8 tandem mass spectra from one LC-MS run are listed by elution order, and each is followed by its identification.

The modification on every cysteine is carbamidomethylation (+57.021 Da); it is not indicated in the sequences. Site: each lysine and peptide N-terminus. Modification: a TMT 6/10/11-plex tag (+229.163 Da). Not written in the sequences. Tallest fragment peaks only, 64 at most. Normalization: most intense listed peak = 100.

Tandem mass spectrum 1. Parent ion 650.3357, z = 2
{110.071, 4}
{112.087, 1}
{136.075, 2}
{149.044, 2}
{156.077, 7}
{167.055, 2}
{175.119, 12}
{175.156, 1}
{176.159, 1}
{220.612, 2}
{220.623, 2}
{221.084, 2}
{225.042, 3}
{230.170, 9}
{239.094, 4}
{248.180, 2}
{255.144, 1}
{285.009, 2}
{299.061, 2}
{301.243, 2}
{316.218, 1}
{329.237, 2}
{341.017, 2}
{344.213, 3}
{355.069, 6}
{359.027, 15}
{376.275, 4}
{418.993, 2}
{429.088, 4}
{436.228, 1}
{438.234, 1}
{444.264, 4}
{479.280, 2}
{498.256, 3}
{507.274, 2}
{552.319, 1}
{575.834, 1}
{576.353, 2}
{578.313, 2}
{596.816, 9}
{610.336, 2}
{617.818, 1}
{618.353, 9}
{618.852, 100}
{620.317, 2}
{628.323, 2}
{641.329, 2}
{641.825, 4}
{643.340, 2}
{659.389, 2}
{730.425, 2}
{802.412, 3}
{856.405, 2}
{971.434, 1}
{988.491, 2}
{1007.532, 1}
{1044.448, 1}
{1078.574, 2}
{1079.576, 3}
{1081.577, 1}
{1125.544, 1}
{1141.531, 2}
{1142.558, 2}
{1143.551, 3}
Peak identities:
mz,ion
175.119,y1+
498.256,y3+
856.405,y6+
971.434,y7+
329.237,b1+
444.264,b2+
802.412,b5+
988.491,b6+
1125.544,b7+
301.243,a1+
641.329,precursor-H2O++
641.825,precursor-NH3++
110.071,imm H
112.087,imm R-NH3
230.170,whole tag
Candidate: VDQTEWHR - secure
Precursor error: -0.1 ppm; Measured neutral mass: 1298.657 Da

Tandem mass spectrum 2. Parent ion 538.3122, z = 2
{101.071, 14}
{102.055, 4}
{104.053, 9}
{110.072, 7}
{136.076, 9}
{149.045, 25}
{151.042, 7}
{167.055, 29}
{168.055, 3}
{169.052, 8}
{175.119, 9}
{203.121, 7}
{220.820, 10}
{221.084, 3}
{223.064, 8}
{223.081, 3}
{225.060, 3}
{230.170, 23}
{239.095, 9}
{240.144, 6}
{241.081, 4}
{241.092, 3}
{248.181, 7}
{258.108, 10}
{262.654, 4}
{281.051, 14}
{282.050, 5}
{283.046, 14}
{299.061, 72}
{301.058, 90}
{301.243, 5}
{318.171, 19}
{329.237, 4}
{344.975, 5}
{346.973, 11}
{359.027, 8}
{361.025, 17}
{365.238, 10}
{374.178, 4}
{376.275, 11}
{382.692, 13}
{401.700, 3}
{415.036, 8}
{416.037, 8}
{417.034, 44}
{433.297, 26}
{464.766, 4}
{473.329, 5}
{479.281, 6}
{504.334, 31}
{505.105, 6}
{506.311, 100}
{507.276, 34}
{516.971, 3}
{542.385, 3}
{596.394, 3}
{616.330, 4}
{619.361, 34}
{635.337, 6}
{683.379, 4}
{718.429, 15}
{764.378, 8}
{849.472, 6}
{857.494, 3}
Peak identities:
mz,ion
175.119,y1+
329.237,b1+
683.379,y7-CH4SO+
596.394,b4-CH4SO+
301.243,a1+
506.311,precursor-CH4SO++
104.053,imm M
230.170,whole tag
Candidate: VAM[Oxidation]IPSGR - probable
Precursor error: +3.7 ppm; Measured neutral mass: 1074.610 Da
Further peaks fit a co-eluting peptide: NYQEMVDAGK, charge 3, m/z 538.29; its peaks: y1+ 376.275, y2+ 433.297, y3+ 504.334, b2+ 507.276, y4+ 619.361, b3+ 635.337, y5+ 718.429, b4+ 764.378, y6+ 849.472

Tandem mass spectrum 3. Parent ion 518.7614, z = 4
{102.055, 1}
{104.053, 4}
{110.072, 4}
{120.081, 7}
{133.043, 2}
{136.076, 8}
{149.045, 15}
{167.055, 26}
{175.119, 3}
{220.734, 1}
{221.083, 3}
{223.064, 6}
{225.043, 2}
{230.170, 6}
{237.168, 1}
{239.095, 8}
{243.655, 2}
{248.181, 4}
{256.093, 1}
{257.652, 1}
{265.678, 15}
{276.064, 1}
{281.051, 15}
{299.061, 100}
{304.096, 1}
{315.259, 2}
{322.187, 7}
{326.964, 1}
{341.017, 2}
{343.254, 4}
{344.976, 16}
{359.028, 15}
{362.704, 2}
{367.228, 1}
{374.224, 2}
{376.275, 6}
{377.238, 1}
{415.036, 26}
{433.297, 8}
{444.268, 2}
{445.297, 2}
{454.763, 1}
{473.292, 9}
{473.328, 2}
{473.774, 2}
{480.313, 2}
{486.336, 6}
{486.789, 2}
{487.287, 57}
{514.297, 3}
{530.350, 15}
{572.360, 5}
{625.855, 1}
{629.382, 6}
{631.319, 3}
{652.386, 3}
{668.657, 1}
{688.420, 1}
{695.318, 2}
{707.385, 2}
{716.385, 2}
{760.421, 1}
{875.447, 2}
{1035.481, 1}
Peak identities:
mz,ion
376.275,y1+
433.297,y2+
530.350,y3+
265.678,y3++
688.420,y5+
374.224,b2+
473.292,b3+
572.360,b4+
629.382,b5+
760.421,b6+
875.447,b7+
1035.481,b8+
445.297,a3+
102.055,imm E
104.053,imm M
133.043,imm C(cam)
136.076,imm Y
230.170,whole tag
Candidate: GSVVGMDCYGESAPGK - secure
Precursor error: +2.2 ppm; Measured neutral mass: 2071.016 Da

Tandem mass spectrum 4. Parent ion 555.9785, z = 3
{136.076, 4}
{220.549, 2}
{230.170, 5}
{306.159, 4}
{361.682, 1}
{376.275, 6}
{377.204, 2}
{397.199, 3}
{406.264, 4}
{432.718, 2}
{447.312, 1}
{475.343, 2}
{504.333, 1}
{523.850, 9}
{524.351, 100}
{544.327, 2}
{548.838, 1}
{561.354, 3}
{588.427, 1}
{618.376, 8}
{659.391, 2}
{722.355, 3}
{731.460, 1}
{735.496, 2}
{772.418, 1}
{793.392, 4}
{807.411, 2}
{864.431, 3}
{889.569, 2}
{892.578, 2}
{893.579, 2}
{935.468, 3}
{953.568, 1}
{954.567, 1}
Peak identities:
mz,ion
376.275,y1+
504.333,y2+
561.354,y3+
618.376,y4+
731.460,y5+
722.355,b4+
793.392,b5+
864.431,b6+
935.468,b7+
544.327,y3-NH3+
230.170,whole tag
Candidate: DTFEAAALGGQK - secure
Precursor error: -0.2 ppm; Measured neutral mass: 1664.914 Da

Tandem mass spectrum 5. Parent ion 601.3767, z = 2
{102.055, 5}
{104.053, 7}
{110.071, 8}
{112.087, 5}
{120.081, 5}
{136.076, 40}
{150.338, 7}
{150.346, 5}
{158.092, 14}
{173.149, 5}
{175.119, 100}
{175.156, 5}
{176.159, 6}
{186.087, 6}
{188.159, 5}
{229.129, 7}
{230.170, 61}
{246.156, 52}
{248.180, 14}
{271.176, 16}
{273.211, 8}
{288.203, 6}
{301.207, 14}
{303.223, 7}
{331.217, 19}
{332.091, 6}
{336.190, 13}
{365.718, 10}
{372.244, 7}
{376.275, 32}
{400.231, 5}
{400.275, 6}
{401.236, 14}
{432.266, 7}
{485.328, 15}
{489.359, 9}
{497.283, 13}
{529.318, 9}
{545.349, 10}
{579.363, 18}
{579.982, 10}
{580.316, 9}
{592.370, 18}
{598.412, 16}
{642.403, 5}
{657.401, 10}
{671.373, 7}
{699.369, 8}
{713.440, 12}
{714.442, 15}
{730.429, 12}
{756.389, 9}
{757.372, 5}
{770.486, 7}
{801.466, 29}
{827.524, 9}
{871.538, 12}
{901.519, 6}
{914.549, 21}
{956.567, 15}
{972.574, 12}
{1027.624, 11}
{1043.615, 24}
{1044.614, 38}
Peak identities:
mz,ion
175.119,y1+
288.203,y2+
657.401,y6+
770.486,y7+
871.538,y8+
331.217,b1+
432.266,b2+
545.349,b3+
730.429,b5+
801.466,b6+
914.549,b7+
158.092,y1-NH3+
271.176,y2-NH3+
303.223,a1+
592.370,precursor-H2O++
112.087,imm R-NH3
230.170,whole tag
Candidate: TTLGQALLR - secure
Precursor error: -0.4 ppm; Measured neutral mass: 1200.739 Da

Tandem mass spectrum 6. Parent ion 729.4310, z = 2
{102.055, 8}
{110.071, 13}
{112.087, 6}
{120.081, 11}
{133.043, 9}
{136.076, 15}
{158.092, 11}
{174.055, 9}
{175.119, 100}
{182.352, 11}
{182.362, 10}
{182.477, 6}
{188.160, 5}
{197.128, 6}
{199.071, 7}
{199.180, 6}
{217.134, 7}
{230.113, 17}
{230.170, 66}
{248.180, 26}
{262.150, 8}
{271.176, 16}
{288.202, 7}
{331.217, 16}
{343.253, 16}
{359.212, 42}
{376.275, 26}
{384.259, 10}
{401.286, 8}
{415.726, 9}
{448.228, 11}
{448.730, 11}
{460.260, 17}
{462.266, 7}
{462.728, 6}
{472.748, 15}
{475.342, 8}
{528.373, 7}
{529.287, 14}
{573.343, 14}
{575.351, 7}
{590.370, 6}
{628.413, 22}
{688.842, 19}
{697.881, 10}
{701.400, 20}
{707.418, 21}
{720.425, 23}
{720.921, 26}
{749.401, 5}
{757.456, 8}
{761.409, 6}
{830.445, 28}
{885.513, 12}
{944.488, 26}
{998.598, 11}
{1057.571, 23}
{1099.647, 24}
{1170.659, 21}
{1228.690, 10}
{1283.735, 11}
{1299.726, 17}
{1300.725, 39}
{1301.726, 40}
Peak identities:
mz,ion
175.119,y1+
288.202,y2+
401.286,y3+
628.413,y5+
757.456,y6+
885.513,y7+
998.598,y8+
1099.647,y9+
359.212,b1+
460.260,b2+
573.343,b3+
701.400,b4+
830.445,b5+
944.488,b6+
1057.571,b7+
1170.659,b8+
1283.735,b9+
158.092,y1-NH3+
271.176,y2-NH3+
384.259,y3-NH3+
331.217,a1+
720.425,precursor-H2O++
720.921,precursor-NH3++
102.055,imm E
112.087,imm R-NH3
230.170,whole tag
Candidate: ETLQENILIR - secure
Precursor error: +1.5 ppm; Measured neutral mass: 1456.847 Da

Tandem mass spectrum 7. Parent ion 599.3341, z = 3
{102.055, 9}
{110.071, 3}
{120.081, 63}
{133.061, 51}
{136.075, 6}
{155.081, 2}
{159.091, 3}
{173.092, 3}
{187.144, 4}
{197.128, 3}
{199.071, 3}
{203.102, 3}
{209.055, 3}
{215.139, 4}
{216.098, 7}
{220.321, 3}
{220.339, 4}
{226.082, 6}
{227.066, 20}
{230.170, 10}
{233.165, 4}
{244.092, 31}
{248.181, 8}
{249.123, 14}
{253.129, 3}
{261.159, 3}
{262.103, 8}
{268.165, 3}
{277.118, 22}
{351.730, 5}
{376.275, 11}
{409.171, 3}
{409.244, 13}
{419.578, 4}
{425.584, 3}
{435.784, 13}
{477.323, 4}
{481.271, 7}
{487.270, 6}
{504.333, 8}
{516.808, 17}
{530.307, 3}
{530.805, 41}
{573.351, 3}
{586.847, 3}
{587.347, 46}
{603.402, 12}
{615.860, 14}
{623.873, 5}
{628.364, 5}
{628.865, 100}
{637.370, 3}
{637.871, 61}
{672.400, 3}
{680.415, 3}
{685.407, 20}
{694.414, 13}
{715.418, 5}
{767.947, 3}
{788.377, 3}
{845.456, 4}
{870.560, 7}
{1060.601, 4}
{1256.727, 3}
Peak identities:
mz,ion
133.061,y1+
262.103,y2+
409.171,y3+
351.730,b2++
409.244,b3++
481.271,b5++
1060.601,b6+
530.805,b6++
587.347,b7++
637.871,b8++
694.414,b9++
767.947,b10++
244.092,y2-H2O+
1256.727,b8-H2O+
628.865,b8-H2O++
685.407,b9-H2O++
187.144,internal-IT-CO
197.128,internal-IT-H2O
215.139,internal-IT
233.165,internal-IF-CO
249.123,internal-FE-CO
261.159,internal-IF
277.118,internal-FE
102.055,imm E
120.081,imm F
230.170,whole tag
Candidate: KDDSGVITIFEN - secure
Precursor error: +2.0 ppm; Measured neutral mass: 1794.980 Da

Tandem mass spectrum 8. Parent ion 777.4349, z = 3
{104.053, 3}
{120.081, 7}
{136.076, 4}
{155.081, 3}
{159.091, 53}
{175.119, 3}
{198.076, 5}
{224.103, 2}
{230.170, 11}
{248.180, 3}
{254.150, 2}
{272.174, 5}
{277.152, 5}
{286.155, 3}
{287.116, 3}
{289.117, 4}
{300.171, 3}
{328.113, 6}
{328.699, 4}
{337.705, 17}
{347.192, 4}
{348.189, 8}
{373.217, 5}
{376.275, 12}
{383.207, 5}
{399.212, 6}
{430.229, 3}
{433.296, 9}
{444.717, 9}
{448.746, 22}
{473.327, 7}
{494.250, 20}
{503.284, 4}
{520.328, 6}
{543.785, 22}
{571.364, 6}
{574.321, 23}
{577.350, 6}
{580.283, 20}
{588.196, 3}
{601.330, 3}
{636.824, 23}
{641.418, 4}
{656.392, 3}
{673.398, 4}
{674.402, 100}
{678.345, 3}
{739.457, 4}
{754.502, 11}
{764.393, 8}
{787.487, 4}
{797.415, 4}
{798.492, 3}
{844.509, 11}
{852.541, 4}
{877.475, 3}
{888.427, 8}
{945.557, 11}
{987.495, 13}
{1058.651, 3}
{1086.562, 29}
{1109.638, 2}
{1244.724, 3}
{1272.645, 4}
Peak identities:
mz,ion
376.275,y1+
433.296,y2+
520.328,y3+
577.350,y4+
674.402,y5+
337.705,y5++
787.487,y6+
844.509,y7+
945.557,y8+
1244.724,y10+
503.284,b3+
574.321,b4+
888.427,b7+
987.495,b8+
1086.562,b9+
1272.645,b10+
656.392,y5-H2O+
328.699,y5-H2O++
155.081,internal-PG
272.174,internal-WI-CO
286.155,internal-VW
300.171,internal-WI
104.053,imm M
159.091,imm W
230.170,whole tag
Candidate: AAMAPGCVVWITGLPGSGK - secure
Precursor error: +5.9 ppm; Measured neutral mass: 2329.283 Da

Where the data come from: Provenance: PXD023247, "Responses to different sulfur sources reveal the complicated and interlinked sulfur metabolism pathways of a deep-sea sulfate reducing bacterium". The sample comes from Oceanidesulfovibrio marinus. Sample details: run type: fraction series; strain: CS1; material: cells. Proteolytic enzyme: trypsin. Peptides were fragmented with HCD and the spectra were recorded on Q Exactive Plus.